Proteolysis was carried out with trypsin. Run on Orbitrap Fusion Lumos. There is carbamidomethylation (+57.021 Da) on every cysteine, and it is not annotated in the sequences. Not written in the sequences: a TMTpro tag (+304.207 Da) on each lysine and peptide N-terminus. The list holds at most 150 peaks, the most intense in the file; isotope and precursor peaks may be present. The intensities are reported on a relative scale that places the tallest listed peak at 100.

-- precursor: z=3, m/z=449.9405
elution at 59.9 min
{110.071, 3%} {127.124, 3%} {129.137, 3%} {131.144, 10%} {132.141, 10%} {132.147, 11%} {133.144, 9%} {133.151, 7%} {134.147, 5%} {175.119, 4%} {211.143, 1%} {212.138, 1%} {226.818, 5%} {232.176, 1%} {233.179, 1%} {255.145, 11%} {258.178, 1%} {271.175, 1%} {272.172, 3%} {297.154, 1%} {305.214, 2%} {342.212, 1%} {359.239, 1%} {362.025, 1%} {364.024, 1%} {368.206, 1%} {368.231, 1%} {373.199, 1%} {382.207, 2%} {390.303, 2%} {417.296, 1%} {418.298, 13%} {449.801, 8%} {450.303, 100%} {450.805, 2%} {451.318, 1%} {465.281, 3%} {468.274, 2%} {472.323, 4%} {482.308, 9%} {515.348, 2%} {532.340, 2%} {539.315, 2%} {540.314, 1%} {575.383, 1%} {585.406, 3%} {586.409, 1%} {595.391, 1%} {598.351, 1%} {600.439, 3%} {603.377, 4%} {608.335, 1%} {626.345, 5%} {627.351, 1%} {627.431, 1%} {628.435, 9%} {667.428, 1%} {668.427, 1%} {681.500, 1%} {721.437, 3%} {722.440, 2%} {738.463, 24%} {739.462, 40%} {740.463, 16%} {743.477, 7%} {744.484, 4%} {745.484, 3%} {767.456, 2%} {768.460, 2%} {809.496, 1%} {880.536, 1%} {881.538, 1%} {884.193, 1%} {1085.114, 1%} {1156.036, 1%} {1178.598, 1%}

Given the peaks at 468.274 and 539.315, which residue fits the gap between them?
Delta = 71.041; match: alanine (A) (residue mass 71.037).

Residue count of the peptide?
A total of 9 residues.

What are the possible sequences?
YASHLIALR
Assignment confidence: 99%
Also possible: none close

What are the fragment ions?
110.07  immonium H
127.12  reporter ion
129.14  reporter ion
131.14  reporter ion
132.14  reporter ion
132.15  reporter ion
133.14  reporter ion
133.15  reporter ion
134.15  reporter ion
175.12  y1
271.18  y2-NH3
305.21  whole tag
342.21  y3-NH3
359.24  y3
373.20  b4-H2O(2+)
382.21  b4(2+)
468.27  b1
472.32  y4
539.32  b2
540.31  b2 isotope
585.41  y5
586.41  y5 isotope
598.35  a3
608.34  b3-H2O
626.35  b3
627.35  b3 isotope
809.50  y7
880.54  y8
881.54  y8 isotope

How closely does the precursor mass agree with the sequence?
Error +0.1 ppm vs. calculated m/z 449.9404.

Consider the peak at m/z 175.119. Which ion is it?
m/z 175.119 represents y1, namely the last residue (R), charge 1+.

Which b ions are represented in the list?
b1, b2, b3 and b4.

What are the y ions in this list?
y1, y3, y4, y5, y7 and y8.